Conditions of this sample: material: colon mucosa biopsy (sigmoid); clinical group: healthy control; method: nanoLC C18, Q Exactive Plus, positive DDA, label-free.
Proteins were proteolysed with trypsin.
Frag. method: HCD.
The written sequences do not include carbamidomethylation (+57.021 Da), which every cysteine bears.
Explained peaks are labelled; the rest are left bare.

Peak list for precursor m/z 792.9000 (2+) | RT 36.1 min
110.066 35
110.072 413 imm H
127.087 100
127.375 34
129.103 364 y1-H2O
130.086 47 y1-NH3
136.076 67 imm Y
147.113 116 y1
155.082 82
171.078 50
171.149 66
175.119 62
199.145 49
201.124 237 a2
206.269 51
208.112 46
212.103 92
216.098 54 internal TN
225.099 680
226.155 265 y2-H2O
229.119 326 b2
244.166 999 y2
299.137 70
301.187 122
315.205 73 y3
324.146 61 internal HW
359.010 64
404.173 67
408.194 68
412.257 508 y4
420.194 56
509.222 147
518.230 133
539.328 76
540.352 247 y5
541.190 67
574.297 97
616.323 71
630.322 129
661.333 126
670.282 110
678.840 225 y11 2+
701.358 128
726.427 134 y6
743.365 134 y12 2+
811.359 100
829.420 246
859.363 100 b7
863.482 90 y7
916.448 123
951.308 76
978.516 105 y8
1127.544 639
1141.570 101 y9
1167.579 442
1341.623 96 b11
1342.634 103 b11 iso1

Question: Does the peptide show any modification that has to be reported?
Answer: The answer is no.

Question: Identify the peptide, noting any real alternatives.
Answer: VETNYDHWKPAPK
Probability: 99%

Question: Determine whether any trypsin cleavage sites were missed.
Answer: Count: 0.

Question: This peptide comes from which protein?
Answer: N-acylethanolamine-hydrolyzing acid amidase (NAAA, Q02083), residues 284 to 296.

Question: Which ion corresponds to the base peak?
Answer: m/z 244.166 is assigned as y2, that is, the last 2 residues (PK), charge 1+.

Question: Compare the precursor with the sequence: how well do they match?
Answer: The m/z should be 792.8939 in theory, so the error is +7.7 ppm.